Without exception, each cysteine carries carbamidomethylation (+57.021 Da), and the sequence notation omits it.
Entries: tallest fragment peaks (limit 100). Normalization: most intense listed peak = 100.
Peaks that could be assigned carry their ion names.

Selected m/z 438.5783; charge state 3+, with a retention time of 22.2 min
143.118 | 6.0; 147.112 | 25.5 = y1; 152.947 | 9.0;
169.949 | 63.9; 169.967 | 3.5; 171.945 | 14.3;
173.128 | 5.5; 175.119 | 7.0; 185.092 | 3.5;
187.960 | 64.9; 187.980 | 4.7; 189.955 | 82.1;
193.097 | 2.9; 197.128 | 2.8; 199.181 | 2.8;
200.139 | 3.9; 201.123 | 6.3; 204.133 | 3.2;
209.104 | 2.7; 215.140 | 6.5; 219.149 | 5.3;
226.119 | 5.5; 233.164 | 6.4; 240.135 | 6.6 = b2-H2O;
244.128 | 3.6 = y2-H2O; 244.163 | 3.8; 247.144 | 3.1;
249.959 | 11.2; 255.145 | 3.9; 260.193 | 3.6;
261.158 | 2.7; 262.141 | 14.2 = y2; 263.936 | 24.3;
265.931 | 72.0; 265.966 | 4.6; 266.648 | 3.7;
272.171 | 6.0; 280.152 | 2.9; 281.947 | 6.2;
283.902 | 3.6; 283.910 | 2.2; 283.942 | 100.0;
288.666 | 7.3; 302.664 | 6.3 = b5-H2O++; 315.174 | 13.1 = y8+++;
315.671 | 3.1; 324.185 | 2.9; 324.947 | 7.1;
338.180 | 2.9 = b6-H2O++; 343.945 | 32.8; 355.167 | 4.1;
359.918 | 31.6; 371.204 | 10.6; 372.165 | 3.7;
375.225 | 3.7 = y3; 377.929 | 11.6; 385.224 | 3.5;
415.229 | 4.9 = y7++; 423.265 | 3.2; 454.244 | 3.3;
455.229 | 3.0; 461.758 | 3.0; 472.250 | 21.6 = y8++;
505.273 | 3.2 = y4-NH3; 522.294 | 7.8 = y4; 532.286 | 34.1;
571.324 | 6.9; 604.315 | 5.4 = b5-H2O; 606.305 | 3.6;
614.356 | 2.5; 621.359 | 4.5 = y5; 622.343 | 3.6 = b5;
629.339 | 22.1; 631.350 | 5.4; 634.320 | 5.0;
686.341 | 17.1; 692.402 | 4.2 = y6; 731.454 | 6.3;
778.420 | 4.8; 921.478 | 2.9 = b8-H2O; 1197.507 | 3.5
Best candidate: EKLNHAVFIDK
Probability: 0.90
Mods: none
Formula: C60H96N16O17
Intensity explained: 14%
Bonds covered: 8 of 10
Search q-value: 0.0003
Stretches of unproven order: E1-L3

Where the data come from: Conditions of this sample: organism: Plasmodium falciparum. The peptides result from digestion with trypsin. Which fragmentation method? HCD.